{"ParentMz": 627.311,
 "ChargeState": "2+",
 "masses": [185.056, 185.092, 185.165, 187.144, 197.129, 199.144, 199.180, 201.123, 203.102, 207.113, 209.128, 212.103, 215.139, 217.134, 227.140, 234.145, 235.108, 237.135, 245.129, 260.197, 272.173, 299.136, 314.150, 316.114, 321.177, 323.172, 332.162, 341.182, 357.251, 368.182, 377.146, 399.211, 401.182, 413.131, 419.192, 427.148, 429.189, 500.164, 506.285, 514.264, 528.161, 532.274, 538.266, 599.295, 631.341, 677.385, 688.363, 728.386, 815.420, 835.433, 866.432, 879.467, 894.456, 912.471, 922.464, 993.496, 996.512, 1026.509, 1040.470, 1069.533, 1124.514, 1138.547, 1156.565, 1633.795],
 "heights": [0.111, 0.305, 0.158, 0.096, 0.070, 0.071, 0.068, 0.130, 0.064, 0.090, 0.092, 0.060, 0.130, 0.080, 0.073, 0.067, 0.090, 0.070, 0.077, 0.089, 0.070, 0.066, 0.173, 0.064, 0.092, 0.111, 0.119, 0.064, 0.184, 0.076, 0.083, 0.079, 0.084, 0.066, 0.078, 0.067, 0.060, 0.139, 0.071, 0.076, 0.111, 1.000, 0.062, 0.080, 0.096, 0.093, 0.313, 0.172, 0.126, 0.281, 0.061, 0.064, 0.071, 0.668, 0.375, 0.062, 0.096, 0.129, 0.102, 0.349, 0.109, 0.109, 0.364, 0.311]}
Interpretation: PSFSFGVPNSSK [high, 99%]
Modifications: none
Calculated mass: 1252.6088 Da
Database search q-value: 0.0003
Taxon: Saccharomyces cerevisiae
Fragment annotation:
185.092 b2
197.129 internal-VP
207.113 internal-SF-28
212.103 internal-PN
234.145 y2
235.108 internal-SF
299.136 internal-PNS
314.150 b3-18
321.177 y3
332.162 b3
401.182 b4-18
419.192 b4
514.264 y5-18
532.274 y5
631.341 y6
688.363 y7
835.433 y8
922.464 y9
1069.533 y10
1138.547 y11-18
1156.565 y11

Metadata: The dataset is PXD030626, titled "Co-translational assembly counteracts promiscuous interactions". Taxon: Saccharomyces cerevisiae. Experimental condition: material: affinity pull-down eluate. Cleavage enzyme: trypsin. Run on Orbitrap Fusion Lumos. Processing: isotope clusters collapsed and converted to charge 1; other peaks left as measured.